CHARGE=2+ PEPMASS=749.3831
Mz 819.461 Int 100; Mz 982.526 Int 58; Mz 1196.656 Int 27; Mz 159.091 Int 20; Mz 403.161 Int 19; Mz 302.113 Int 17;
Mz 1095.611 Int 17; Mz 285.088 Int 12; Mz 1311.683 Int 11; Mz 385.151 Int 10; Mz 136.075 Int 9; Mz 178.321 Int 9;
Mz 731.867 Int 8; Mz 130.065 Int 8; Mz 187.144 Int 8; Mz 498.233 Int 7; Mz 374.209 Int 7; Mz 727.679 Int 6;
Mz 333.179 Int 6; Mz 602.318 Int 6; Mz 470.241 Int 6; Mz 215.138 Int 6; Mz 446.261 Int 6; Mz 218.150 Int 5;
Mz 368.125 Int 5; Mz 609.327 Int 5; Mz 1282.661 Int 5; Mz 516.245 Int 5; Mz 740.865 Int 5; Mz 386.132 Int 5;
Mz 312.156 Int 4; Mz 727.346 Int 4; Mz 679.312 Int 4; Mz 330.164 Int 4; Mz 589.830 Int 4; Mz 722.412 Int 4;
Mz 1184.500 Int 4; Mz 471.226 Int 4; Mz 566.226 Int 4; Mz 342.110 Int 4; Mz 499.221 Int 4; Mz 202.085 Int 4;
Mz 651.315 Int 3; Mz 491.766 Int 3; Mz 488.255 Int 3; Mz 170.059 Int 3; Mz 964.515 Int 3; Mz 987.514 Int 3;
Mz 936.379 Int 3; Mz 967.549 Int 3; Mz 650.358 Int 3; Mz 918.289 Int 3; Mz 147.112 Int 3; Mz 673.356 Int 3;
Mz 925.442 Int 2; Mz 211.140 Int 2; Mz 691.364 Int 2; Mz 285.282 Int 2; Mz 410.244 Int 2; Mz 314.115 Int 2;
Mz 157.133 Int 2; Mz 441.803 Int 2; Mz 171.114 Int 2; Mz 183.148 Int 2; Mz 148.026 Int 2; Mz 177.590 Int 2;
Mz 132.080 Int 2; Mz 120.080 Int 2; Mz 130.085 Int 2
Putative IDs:
  WDTLYPLYIDAK	confident, 99%
Modifications: none
Explained intensity: 74%
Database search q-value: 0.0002
Residues the ladder does not order: none
Ion assignments:
  130.085 y1-NH3
  136.075 immonium Y
  147.112 y1
  159.091 immonium W
  187.144 internal-TL-CO
  215.138 internal-TL
  218.150 y2
  302.113 b2
  312.156 internal-DTL-H2O
  330.164 internal-DTL
  333.179 y3
  374.209 internal-LYP
  385.151 b3-H2O
  403.161 b3
  446.261 y4
  491.766 y8++
  498.233 b4-H2O
  516.245 b4
  589.830 y10-H2O++
  602.318 internal-PLYID
  609.327 y5
  651.315 a5
  673.356 internal-PLYIDA
  679.312 b5
  722.412 y6
  740.865 p-NH3++
  819.461 y7
  964.515 y8-H2O
  982.526 y8
  1095.611 y9
  1196.656 y10
  1311.683 y11

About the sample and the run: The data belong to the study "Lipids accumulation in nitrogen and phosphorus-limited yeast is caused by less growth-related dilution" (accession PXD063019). Organisms in this study: Yarrowia lipolytica and Rhodotorula toruloides. Sample details: strain: IFO0880; material: cells; method: label-free data-dependent acquisition, Orbitrap Fusion Lumos. The peptides come from proteins digested with trypsin. Fragmentation was carried out by HCD.